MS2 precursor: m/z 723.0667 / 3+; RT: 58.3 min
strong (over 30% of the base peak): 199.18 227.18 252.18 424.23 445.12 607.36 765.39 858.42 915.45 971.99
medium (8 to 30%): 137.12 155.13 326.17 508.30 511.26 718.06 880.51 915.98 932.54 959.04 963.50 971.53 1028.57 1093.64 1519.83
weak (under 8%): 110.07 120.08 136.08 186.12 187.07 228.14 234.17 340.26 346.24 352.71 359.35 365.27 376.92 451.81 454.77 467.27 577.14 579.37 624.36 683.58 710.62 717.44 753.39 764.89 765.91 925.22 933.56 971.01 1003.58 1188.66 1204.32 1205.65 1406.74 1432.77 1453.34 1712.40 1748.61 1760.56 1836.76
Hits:
1. HTGLVVPLDAANVDTDAIIPK(+8.01) - 90%
Formula: C90[13C]6H159N23[15N]2O31 | Error: +0.3 ppm | Share of listed intensity explained: 20% | Cleavages seen: 9 of 20 | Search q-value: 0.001 | Organism: Escherichia coli
Assignments:
155.13,y1
252.18,y2
365.27,y3
508.30,b5
607.36,b6
352.71,b7²⁺
932.54,b9
1003.58,b10
1188.66,b12
137.12,y1-H2O
234.17,y2-H2O
579.37,a6
110.07,imm. H

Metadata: Species of origin: Escherichia coli. Proteolytic enzyme: trypsin. Spectra were acquired by HCD fragmentation; the instrument was LTQ Orbitrap Elite.